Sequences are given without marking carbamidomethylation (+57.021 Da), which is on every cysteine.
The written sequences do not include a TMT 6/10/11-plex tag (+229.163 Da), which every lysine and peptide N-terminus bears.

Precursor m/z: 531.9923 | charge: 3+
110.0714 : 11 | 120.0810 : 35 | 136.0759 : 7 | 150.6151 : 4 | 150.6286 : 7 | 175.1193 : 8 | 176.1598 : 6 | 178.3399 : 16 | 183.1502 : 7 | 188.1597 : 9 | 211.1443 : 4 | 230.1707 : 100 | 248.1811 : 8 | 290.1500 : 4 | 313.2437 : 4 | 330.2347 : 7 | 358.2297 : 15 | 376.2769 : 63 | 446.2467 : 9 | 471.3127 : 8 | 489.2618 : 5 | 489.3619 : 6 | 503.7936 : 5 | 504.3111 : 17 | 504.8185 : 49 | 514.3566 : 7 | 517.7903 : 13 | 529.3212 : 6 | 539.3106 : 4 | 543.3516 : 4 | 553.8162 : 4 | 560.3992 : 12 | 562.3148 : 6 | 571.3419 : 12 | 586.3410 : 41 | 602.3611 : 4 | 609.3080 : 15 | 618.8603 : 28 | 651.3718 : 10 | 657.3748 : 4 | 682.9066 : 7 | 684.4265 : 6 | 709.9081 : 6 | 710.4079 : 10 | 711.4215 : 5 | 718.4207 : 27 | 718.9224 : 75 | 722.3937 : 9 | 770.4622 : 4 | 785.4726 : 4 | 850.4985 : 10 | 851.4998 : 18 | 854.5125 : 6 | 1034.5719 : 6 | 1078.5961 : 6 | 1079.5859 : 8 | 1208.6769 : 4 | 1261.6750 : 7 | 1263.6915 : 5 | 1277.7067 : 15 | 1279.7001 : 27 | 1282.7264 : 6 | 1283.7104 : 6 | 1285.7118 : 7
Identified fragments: 376.2769 is y1 +K | 489.3619 is y2 +L | 560.3992 is y3 +A | 711.4215 is y4 +E(na) | 504.8185 is y7^2 +ALL | 358.2297 is b1 +Q | 471.3127 is b2 +L | 586.3410 is b3 +D | 657.3748 is b4 +A | 770.4622 is b5 +L | 1034.5719 is b7 +LE(na) | 553.8162 is y8-NH3^2 | 330.2347 is a1 | 230.1707 is cleaved tag
Putative peptide: QLDALLEALK + a sodium ion in place of a proton (+21.982 Da) (site open) (probable)
From protein: Laminin subunit beta-2 (LAMB2, P55268)
Neutral mass: 1592.955 Da

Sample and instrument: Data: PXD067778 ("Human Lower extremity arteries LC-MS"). Sample from Homo sapiens. Sample details: material: lower extremity artery. Digestion protease: trypsin. Mass spectrometer TripleTOF 5600, fragmentation HCD.